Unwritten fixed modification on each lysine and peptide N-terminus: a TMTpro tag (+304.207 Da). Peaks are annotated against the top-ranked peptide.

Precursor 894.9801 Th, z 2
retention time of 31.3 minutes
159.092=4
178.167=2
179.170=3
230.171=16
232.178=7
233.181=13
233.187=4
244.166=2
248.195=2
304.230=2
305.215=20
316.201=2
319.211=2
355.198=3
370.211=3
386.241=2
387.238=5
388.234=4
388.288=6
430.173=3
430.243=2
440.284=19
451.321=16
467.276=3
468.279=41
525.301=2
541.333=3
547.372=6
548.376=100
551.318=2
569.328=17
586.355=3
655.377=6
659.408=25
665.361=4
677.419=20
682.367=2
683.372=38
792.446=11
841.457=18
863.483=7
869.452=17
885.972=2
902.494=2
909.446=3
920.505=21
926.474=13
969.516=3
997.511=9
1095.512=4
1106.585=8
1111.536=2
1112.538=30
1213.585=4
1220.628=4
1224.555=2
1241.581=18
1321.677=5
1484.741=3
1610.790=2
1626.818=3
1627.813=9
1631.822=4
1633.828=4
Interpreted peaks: y1 at 451.32, y2 at 548.38, y3 at 677.42, y4 at 792.45, y5 at 863.48, y6 at 920.51, y7 at 1106.59, y8 at 1220.63, y9 at 1321.68, b1 at 468.28, b2 at 569.33, b3 at 683.37, b4 at 869.45, b5 at 926.47, b6 at 997.51, b7 at 1112.54, b8 at 1241.58, y3-H2O at 659.41, y6-H2O at 902.49, b2-H2O at 551.32, b3-H2O at 665.36, b5-NH3 at 909.45, b7-NH3 at 1095.51, b8-NH3 at 1224.56, a1 at 440.28, a2 at 541.33, a3 at 655.38, a4 at 841.46, a6 at 969.52, a8 at 1213.59, parent-H2O++ at 885.97, internal WGAD at 430.17, Imm-W at 159.09, cleaved tag at 305.22
Sequence: YTNWGADEPK (confidence 99%)
Modified residues: only the fixed ones
Elemental formula: C69[13C]14H123N15[15N]4O24
Calculated mass: 1787.9339 Da
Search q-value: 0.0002
Source protein: Macrophage mannose receptor 1 (Mrc1, Q61830)
Location: 1175-1184
Organism: Mus musculus
Precursor neutral mass: 1787.946 Da
Order taken from the database: none

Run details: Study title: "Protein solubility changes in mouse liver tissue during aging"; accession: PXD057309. The material is from Mus musculus. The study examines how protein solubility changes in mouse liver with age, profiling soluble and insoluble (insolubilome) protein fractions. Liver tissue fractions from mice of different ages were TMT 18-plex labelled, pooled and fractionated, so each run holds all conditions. Peptides were produced with trypsin as the protease. Instrument = Orbitrap Exploris 480; fragmentation = HCD.